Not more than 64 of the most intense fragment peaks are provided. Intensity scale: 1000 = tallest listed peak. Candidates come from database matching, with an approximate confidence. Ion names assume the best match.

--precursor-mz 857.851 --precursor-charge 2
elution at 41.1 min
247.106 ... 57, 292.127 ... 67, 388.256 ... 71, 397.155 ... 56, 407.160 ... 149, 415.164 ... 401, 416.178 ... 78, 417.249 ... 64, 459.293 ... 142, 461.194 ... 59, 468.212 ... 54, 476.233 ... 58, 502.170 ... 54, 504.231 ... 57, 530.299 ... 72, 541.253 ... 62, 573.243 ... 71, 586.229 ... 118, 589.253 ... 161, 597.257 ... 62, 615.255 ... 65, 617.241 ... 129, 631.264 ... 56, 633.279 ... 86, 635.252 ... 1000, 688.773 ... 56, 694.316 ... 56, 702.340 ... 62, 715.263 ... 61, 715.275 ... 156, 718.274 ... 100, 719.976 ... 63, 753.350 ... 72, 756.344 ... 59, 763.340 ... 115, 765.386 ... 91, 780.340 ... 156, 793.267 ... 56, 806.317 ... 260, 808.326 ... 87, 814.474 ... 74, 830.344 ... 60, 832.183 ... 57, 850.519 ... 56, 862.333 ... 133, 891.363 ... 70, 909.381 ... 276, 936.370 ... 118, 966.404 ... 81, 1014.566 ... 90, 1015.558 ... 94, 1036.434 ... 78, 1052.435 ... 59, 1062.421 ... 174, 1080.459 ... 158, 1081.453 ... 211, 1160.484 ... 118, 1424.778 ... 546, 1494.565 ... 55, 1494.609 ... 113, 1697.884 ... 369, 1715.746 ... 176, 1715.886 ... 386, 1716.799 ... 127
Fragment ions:
- 407.16: y4
- 635.25: y6
- 806.32: y8
- 504.23: b5
- 633.28: b6
- 780.34: b7
- 909.38: b8
- 966.40: b9
- 1080.46: b10
- 1494.61: b14
- 617.24: y6-18
- 615.26: b6-18
- 1160.48: b11-17
- 476.23: a5
- 415.16: internal PMAD
Peptide: ISSSEEFEGNPMADMA [99%]
PTMs: none
Calculated monoisotopic mass: 1713.6862 Da
Share of listed intensity explained: 37%
Bond coverage: 8 of 15
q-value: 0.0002
Protein: TonB accessory protein exbB (exbB, A0A0H3CAE9)
Location: 141-156
Protein's organism: Caulobacter vibrioides
Neutral mass: 1713.687 Da
Order taken from the database: I1-E5, P11-M12, A13-D14, M15-A16

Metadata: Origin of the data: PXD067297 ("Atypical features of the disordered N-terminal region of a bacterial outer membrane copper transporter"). Species: Caulobacter vibrioides NA1000. Recorded for this sample: strain: NA1000; medium: PYE. The protein sample was treated with trypsin for digestion. MS used: timsTOF Pro.